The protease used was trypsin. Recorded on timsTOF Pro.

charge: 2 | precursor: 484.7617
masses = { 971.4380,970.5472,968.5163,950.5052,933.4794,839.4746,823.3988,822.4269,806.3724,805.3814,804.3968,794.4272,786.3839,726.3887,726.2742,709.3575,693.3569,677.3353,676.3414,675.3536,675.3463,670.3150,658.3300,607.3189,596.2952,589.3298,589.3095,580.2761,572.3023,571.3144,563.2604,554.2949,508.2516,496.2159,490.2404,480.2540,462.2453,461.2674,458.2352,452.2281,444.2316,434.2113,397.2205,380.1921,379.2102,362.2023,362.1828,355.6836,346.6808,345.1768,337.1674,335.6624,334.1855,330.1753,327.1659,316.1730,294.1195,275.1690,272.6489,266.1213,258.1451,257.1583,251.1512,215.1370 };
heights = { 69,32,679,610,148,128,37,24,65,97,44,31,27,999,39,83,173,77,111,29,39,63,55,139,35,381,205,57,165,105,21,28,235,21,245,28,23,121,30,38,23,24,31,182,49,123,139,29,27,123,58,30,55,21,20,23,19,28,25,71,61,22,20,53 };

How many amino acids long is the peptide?
Residues: 8.

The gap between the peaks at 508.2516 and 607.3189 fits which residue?
Here the gap is 99.0673, a match for valine (V) with its residue mass of 99.0684.

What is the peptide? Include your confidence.
1) ELHQVSQK, 0.99

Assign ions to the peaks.
y2+ (275.1690); y3+ (362.2023); y4+ (461.2674); y5+ (589.3298); y6+ (726.3887); y7+ (839.4746); b3+ (380.1921); b4+ (508.2516); b5+ (607.3189); y2-H2O+ (257.1583); y2-NH3+ (258.1451); y3-NH3+ (345.1768); y5-H2O+ (571.3144); y5-NH3+ (572.3023); y6-NH3+ (709.3575); b3-H2O+ (362.1828); b4-H2O+ (490.2404); b5-H2O+ (589.3095); b6-H2O+ (676.3414); b7-H2O+ (804.3968); b7-NH3+ (805.3814); a2+ (215.1370); a4+ (480.2540); parent+ (968.5163); int LH (251.1512); int LHQ (379.2102); int HQVS (452.2281)

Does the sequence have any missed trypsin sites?
Zero missed sites.

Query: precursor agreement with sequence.
The deviation from the calculated m/z of 484.7616 is +0.2 ppm.

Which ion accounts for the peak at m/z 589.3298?
The annotation at m/z 589.3298 is y5+, which stands for the last 5 residues (QVSQK), charge 1+.

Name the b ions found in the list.
b3, b4 and b5.